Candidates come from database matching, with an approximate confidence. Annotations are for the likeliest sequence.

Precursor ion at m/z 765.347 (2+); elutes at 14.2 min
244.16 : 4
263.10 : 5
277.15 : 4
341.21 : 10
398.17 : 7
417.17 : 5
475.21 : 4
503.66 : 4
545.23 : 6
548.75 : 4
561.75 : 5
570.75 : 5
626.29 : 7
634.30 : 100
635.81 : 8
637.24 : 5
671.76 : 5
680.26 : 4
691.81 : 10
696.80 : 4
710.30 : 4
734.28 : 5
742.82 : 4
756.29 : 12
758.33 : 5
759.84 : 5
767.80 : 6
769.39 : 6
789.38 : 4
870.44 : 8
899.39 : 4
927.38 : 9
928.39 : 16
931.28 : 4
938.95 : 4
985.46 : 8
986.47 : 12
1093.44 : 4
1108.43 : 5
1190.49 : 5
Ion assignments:
244.16	y2 +PK
341.21	y3 +P
769.39	y6 +YQH
870.44	y7 +T
985.46	y8 +D
634.30	y11²⁺ +PGQ
691.81	y12²⁺ +D
263.10	b2 +FD
417.17	b4 +PG
545.23	b5 +Q
548.75	y9-NH3²⁺
Peptide candidates:
1. FDPGQDTYQHPPK (0.99)
Modified residues: none
Formula: C69H96N18O22
Bonds covered: 8 of 12
Peptide ends: one end was not made by the enzyme
Order not fixed by the main ion series: P3-G4, Y8-H10, P12-K13

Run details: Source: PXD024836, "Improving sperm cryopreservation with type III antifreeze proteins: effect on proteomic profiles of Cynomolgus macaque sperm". The sample was digested using trypsin. The instrument was timsTOF Pro.